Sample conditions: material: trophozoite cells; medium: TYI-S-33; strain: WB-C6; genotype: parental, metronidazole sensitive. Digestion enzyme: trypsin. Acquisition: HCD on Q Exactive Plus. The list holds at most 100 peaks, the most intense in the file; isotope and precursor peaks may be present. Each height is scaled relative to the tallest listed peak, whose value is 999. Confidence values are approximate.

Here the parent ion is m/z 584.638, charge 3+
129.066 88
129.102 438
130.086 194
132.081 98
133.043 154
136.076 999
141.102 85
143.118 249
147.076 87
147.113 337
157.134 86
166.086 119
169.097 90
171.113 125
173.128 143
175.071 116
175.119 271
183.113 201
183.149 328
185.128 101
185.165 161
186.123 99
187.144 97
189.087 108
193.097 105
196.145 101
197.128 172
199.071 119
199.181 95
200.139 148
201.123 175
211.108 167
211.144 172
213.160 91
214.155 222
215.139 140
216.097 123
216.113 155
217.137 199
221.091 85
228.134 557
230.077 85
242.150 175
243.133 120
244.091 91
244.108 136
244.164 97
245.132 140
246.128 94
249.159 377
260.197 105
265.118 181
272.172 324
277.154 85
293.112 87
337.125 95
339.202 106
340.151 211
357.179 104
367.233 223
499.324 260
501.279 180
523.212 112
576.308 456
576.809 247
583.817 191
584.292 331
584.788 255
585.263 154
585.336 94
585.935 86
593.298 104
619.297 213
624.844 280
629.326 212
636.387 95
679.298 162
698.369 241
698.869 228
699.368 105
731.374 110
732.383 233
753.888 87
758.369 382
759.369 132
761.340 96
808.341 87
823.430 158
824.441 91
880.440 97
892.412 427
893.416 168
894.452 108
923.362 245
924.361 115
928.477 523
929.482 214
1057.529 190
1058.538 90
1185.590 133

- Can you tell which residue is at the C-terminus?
  It is lysine (K).

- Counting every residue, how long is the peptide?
  The peptide has 15 residues.

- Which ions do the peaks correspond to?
  y1 +K	147.11
y2 +L	260.20
y5 +PAA	499.32
y6 +H	636.39
y9 +EYE	1057.53
y10 +Q	1185.59
y10^2+	593.30
y12^2+ +PI	698.37
b2 +LN	228.13
b3 +E	357.18
y1-H2O	129.10
y1-NH3	130.09
y13-H2O^2+	753.89
b2-NH3	211.11
b3-NH3	340.15
a2	200.14
internal PIQ	339.20
imm. Y	136.08
y12^2+ 13C	698.87
y12^2+ 13C2	699.37
y9 13C	1058.54

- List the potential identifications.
    LNEPIQEYEHPAALK [confident, 99%]

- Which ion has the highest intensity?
  The ion imm. Y gives the peak at m/z 136.076; it corresponds to the immonium ion of tyrosine.

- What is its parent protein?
  Kelch repeat-containing protein (GL50803_0014584, A8B313, Giardia intestinalis), residues 654 to 668.